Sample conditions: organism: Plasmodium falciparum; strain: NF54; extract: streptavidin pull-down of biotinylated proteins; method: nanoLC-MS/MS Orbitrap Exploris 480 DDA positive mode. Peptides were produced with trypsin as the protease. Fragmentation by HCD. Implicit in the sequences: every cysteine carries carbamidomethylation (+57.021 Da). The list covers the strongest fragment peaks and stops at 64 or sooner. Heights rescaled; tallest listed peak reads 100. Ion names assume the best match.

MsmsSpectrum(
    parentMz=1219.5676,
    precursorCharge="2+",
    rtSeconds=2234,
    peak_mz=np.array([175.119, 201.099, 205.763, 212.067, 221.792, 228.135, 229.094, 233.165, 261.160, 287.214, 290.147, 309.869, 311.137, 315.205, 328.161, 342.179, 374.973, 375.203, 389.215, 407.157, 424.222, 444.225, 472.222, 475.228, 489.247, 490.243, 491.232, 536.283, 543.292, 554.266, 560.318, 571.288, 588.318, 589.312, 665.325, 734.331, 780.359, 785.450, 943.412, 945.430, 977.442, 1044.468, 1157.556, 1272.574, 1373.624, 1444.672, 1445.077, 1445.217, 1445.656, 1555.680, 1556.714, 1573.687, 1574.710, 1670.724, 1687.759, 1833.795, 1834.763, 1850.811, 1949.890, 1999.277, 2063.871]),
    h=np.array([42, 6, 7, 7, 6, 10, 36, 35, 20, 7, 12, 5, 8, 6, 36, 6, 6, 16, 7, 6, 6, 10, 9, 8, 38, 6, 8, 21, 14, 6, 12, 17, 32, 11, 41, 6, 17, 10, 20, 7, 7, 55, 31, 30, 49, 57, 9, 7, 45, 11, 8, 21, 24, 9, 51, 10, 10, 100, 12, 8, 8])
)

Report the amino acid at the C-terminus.
It is arginine (R).

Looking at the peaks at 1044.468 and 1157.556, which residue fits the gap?
The spacing comes out at 113.088. That corresponds to leucine or isoleucine (L/I), residue mass 113.084.

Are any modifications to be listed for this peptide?
Negative.

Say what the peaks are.
m/z 175.119: y1
m/z 201.099: int. NN-CO
m/z 228.135: int. IN
m/z 229.094: int. NN
m/z 233.165: a2
m/z 261.160: b2
m/z 290.147: y2
m/z 328.161: int. NNV
m/z 342.179: int. INN
m/z 375.203: b3
m/z 389.215: y3
m/z 407.157: int. YNE
m/z 472.222: b4-NH3
m/z 489.247: b4
m/z 536.283: y4
m/z 560.318: a5
m/z 571.288: b5-NH3
m/z 588.318: b5
m/z 665.325: y5
m/z 780.359: y6
m/z 943.412: y7
m/z 977.442: b8-NH3
m/z 1044.468: y8
m/z 1157.556: y9
m/z 1272.574: y10
m/z 1373.624: y11
m/z 1444.672: y12
m/z 1555.680: y13-H2O
m/z 1573.687: y13
m/z 1670.724: y14-NH3
m/z 1687.759: y14
m/z 1833.795: y15-NH3
m/z 1850.811: y15
m/z 1949.890: y16

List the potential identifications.
FINNVYNEATDITYDEFVDR, 99%

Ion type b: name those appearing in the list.
b2, b3, b4 and b5.